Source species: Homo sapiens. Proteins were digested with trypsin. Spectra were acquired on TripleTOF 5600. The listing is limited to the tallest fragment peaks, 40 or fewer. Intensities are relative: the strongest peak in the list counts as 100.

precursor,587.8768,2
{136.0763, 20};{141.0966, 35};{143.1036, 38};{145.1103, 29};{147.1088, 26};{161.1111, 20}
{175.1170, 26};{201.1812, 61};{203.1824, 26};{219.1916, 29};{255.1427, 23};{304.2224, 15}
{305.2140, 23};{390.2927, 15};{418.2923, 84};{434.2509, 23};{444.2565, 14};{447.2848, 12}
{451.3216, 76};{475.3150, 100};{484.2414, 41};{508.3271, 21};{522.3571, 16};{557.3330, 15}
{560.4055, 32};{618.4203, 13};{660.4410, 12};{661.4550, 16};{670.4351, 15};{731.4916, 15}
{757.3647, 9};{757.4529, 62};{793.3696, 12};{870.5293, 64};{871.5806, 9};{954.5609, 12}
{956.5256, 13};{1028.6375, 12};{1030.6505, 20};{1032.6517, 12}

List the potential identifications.
[iTRAQ8plex]-LSLITAPR, high, 99%

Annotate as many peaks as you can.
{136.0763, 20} ?;{141.0966, 35} ?;{143.1036, 38} ?;{145.1103, 29} ?;{147.1088, 26} ?;{161.1111, 20} ?
{175.1170, 26} y1;{201.1812, 61} ?;{203.1824, 26} ?;{219.1916, 29} ?;{255.1427, 23} y2-17;{304.2224, 15} ?
{305.2140, 23} ?;{390.2927, 15} a1;{418.2923, 84} b1;{434.2509, 23} ?;{444.2565, 14} y4;{447.2848, 12} ?
{451.3216, 76} ?;{475.3150, 100} ?;{484.2414, 41} ?;{508.3271, 21} ?;{522.3571, 16} ?;{557.3330, 15} y5
{560.4055, 32} ?;{618.4203, 13} b3;{660.4410, 12} ?;{661.4550, 16} ?;{670.4351, 15} y6;{731.4916, 15} b4
{757.3647, 9} ?;{757.4529, 62} y7;{793.3696, 12} ?;{870.5293, 64} ?;{871.5806, 9} ?;{954.5609, 12} ?
{956.5256, 13} ?;{1028.6375, 12} ?;{1030.6505, 20} ?;{1032.6517, 12} ?

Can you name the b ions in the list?
b1, b3 and b4.

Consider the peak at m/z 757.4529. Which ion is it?
m/z 757.4529 represents y7, namely the last 7 residues (SLITAPR), charge 1+.

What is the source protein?
Mitotic interactor and substrate of PLK1 (MISP, Q8IVT2), residues 334 to 341.